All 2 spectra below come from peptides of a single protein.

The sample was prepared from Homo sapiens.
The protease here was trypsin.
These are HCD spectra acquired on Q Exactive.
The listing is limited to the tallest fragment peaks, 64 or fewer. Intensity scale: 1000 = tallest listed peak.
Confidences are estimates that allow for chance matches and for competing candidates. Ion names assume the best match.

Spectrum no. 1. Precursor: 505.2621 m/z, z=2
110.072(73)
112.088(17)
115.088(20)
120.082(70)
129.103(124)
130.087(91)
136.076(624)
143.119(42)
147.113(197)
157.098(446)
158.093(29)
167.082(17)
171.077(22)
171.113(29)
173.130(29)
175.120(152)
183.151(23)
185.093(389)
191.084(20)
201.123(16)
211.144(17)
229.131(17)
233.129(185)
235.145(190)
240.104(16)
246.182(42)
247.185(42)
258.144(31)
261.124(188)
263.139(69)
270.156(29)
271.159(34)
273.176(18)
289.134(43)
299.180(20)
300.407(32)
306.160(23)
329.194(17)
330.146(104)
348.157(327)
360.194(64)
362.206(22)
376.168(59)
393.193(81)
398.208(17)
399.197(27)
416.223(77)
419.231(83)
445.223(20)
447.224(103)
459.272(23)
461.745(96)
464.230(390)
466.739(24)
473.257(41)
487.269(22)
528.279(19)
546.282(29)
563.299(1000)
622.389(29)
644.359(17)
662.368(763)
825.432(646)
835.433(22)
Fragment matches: 175.120 -> y1 +R, 306.160 -> y2 +M, 393.193 -> y3 +S, 464.230 -> y4 +A, 563.299 -> y5 +V, 662.368 -> y6 +V, 825.432 -> y7 +Y, 461.745 -> y8(2+) +P, 185.093 -> b2 +SP, 348.157 -> b3 +Y, 447.224 -> b4 +V, 158.093 -> y1-NH3, 289.134 -> y2-NH3, 376.168 -> y3-NH3, 644.359 -> y6-H2O, 167.082 -> b2-H2O, 330.146 -> b3-H2O, 528.279 -> b5-H2O, 157.098 -> a2, 419.231 -> a4, 143.119 -> VA-CO internal, 171.113 -> VA internal, 233.129 -> PY-CO internal, 235.145 -> YV-CO internal, 258.144 -> VAS internal, 261.124 -> PY internal, 263.139 -> YV internal, 360.194 -> PYV internal, 362.206 -> YVV internal, 112.088 -> imm. R-NH3, 136.076 -> imm. Y
Possible sequences:
1. SPYVVASMR (confidence 99%)

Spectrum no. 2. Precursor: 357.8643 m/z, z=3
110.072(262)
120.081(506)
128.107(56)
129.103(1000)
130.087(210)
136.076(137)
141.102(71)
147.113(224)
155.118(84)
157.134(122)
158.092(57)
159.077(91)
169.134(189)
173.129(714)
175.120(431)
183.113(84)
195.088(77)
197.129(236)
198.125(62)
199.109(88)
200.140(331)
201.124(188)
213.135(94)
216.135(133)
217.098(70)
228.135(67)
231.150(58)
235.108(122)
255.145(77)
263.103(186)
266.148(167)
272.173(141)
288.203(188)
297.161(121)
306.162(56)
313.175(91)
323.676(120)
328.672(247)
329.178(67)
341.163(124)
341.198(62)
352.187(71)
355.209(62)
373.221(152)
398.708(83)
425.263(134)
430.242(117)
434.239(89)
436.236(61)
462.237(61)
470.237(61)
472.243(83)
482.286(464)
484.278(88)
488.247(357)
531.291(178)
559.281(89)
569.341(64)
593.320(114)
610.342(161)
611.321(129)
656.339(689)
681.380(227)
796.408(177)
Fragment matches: 175.120 -> y1 +R, 288.203 -> y2 +L, 425.263 -> y3 +H, 213.135 -> y3(2+), 482.286 -> y4 +G, 610.342 -> y5 +Q, 681.380 -> y6 +A, 341.198 -> y6(2+), 796.408 -> y7 +D, 398.708 -> y7(2+), 472.243 -> y8(2+) +F, 462.237 -> b4, 158.092 -> y1-NH3, 593.320 -> y5-NH3, 297.161 -> y5-NH3(2+), 434.239 -> a4, 352.187 -> parent-NH3(3+), 110.072 -> imm. H, 120.081 -> imm. F
Possible sequences:
1. KFDAQGHLR (confidence 99%)

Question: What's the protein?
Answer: Phosphoenolpyruvate carboxykinase, cytosolic [GTP] (PCK1, P35558).

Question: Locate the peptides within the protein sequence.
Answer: SPYVVASMR (163-171), KFDAQGHLR (316-324).

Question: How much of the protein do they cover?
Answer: In residues: 18 of 622, or 3%.